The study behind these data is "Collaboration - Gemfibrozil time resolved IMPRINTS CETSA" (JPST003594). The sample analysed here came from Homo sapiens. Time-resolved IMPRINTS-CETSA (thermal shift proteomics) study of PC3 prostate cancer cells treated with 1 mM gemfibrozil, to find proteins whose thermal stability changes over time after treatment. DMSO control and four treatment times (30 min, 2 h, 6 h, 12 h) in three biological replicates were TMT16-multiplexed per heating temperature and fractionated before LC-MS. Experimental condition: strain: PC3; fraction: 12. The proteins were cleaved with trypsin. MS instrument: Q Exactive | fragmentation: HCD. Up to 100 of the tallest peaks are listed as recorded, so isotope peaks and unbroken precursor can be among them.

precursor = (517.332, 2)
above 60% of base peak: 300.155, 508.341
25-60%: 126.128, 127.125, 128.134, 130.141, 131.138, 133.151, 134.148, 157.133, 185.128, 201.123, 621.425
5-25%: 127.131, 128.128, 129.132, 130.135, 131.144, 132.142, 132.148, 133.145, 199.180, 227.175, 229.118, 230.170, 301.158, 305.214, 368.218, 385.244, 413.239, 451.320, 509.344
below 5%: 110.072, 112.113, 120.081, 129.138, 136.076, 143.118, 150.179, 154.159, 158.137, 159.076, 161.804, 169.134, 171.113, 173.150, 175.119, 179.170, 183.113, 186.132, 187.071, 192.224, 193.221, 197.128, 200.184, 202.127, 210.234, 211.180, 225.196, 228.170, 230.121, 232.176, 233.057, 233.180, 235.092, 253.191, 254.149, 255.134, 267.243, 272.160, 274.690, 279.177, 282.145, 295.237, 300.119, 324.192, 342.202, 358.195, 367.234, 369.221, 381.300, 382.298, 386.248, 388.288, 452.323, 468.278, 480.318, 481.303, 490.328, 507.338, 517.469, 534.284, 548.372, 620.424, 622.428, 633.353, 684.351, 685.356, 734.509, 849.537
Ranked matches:
#1 LADLLGK[TMTpro]	95%
Modified residues: a TMTpro tag on K7 | Elemental formula: C41[13C]7H85N9[15N]2O13 | Calculated mass: 1032.6504 Da | Intensity explained: 88% | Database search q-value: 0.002 | Taxon: Homo sapiens | Observed mass: 1032.649 Da
Marked peaks: reporter (126.128), reporter (127.125), reporter (127.131), reporter (128.128), reporter (128.134), reporter (129.132), reporter (129.138), reporter (130.135), reporter (130.141), reporter (131.138), reporter (131.144), reporter (132.142), reporter (132.148), reporter (133.145), reporter (133.151), reporter (134.148), internal LG-CO (143.118), a2 (157.133), a2 iso1 (158.137), internal AD-CO (159.076), internal LG (171.113), b2 (185.128), b2 iso1 (186.132), internal AD (187.071), internal LL-CO (199.180), internal LL-CO iso1 (200.184), internal DL-CO (201.123), internal DL-CO iso1 (202.127), internal LL (227.175), internal DL (229.118), internal DL iso1 (230.121), a3 (272.160), b3-H2O (282.145), b3 (300.155), b3 iso1 (301.158), cleaved tag (305.214), internal DLL (342.202), a4 (385.244), a4 iso1 (386.248), b4 (413.239), y1 (451.320), y1 iso1 (452.323), y2-H2O (490.328), y2 (508.341), y2 iso1 (509.344), y3 (621.425), y3 iso1 (622.428), y4 (734.509), y5 (849.537)